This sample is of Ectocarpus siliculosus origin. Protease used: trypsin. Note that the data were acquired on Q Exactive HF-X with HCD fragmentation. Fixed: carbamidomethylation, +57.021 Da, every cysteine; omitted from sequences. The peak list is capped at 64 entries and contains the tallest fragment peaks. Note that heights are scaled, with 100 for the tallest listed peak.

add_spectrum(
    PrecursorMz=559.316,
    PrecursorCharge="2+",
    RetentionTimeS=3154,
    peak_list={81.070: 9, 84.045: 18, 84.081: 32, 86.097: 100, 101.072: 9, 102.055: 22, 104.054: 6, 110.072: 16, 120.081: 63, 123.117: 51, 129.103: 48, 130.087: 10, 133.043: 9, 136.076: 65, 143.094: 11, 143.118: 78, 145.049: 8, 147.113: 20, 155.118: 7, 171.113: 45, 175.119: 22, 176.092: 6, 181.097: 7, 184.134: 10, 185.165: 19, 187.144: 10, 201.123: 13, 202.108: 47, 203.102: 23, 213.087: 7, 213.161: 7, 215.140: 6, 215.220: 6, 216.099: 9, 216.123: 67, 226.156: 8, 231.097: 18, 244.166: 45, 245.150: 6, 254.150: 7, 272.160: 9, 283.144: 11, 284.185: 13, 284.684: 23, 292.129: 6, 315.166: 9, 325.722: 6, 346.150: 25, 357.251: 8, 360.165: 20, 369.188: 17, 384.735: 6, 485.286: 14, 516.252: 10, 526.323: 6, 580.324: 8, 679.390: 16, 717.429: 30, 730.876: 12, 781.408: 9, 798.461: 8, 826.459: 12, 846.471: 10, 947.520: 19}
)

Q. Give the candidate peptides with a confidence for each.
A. AVTEGGVFLPK [very high, 99%]

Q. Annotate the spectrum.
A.
147.11: y1 +K
244.17: y2 +P
357.25: y3 +L
717.43: y7
846.47: y8 +E
947.52: y9 +T
171.11: b2 +AV
272.16: b3 +T
129.10: y1-H2O
130.09: y1-NH3
226.16: y2-H2O
254.15: b3-H2O
143.12: a2
84.05: immonium E-H2O
84.08: immonium K-NH3
86.10: immonium L/I
102.06: immonium E
120.08: immonium F